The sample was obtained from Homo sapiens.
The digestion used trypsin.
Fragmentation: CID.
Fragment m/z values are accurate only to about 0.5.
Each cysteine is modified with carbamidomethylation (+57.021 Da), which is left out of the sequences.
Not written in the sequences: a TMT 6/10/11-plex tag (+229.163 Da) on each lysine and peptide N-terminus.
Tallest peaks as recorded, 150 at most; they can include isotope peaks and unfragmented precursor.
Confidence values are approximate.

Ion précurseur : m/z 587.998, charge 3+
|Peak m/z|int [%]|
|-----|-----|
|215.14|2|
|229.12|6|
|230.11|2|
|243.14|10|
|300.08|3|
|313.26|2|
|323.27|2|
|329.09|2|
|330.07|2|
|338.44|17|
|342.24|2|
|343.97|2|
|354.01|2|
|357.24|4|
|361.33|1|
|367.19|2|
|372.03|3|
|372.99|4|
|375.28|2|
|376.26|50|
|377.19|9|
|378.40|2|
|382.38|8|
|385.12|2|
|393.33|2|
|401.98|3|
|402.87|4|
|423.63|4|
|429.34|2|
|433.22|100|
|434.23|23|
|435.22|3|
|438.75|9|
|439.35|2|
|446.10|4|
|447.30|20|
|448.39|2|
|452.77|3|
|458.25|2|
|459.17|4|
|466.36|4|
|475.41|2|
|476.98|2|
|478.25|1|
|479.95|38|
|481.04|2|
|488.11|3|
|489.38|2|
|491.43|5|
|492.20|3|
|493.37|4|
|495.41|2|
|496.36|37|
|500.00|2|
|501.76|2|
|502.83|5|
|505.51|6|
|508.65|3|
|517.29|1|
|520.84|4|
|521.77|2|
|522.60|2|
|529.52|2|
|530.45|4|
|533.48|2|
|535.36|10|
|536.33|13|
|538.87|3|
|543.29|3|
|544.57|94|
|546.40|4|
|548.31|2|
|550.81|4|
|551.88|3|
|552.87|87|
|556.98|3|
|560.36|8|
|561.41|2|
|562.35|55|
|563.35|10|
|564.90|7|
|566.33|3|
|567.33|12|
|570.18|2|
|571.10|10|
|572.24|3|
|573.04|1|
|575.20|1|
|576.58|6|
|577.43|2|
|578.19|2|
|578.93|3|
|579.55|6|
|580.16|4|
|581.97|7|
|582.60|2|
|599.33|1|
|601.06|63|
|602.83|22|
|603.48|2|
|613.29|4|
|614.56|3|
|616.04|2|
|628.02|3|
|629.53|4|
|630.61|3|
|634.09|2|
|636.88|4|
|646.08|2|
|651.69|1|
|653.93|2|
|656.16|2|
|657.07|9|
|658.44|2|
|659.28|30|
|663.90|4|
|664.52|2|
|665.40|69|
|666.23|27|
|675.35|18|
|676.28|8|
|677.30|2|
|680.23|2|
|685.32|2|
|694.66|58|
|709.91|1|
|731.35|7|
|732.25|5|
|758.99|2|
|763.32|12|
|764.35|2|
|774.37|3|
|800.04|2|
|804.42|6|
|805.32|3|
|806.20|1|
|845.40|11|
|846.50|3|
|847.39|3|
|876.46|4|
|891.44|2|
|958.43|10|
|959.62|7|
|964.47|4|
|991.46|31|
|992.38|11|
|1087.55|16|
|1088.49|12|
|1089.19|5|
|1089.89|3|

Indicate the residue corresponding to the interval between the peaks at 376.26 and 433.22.
Between the peaks lies a gap of 56.96, matching glycine (G), for which the residue mass is 57.02.

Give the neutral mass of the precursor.
A neutral mass of 1760.972 Da follows from (m/z − 1.00728) × 3.

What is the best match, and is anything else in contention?
DLLCNLELEGK [99%]

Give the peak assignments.
y4(2+) (338.44); y1 (376.26); y1 iso1 (377.19); y2 (433.22); y2 iso1 (434.23); b2 (458.25); b6(2+) (479.95); b7-H2O(2+) (535.36); b7(2+) (544.57); y3 (562.35); y3 iso1 (563.35); b8(2+) (601.06); b9(2+) (665.40); y4 (675.35); y4 iso1 (676.28); b4 (731.35); y5 (804.42); y5 iso1 (805.32); b5 (845.40); b5 iso1 (846.50); b6 (958.43); b6 iso1 (959.62); b7 (1087.55); b7 iso1 (1088.49)

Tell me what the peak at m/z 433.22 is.
m/z 433.22 represents y2, namely the last 2 residues (GK), charge 1+.

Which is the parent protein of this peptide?
Centromere-associated protein E (CENPE, Q02224), residues 711 to 721.

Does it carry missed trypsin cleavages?
No, none.

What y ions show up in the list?
y1, y2, y3, y4 and y5.